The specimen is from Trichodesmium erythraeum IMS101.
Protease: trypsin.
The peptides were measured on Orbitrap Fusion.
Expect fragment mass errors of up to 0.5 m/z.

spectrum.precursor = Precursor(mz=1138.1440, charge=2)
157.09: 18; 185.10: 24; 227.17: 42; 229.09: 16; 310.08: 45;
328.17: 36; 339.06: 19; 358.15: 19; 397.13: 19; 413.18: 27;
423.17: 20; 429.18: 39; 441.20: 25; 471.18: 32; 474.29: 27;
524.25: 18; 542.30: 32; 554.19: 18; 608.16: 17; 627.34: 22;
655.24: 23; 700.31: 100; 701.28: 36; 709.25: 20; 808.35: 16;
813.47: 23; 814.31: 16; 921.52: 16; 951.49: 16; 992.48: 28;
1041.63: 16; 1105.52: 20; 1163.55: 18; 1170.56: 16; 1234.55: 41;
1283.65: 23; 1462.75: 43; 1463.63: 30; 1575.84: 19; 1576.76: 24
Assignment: AIIDELVTHLEVEIPETLIK
Match probability: 99%
Other contenders: -
Monoisotopic mass: 2274.2723 Da | Matched intensity: 55% | Cleavages seen: 10 of 19 | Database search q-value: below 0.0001 | Protein: Trigger factor (tig, Q118P4) | Residues: 303-322 | Taxon: Trichodesmium erythraeum
Fragment matches: 157.09 [a2] | 185.10 [b2] | 413.18 [b4] | 474.29 [y4] | 524.25 [b5-H2O] | 542.30 [b5] | 627.34 [a6] | 655.24 [b6] | 700.31 [y6] | 701.28 [y6 M+1] | 813.47 [y7] | 992.48 [b9] | 1041.63 [y9] | 1105.52 [b10] | 1170.56 [y10] | 1234.55 [b11] | 1283.65 [y11] | 1462.75 [b13] | 1463.63 [b13 M+1] | 1575.84 [b14]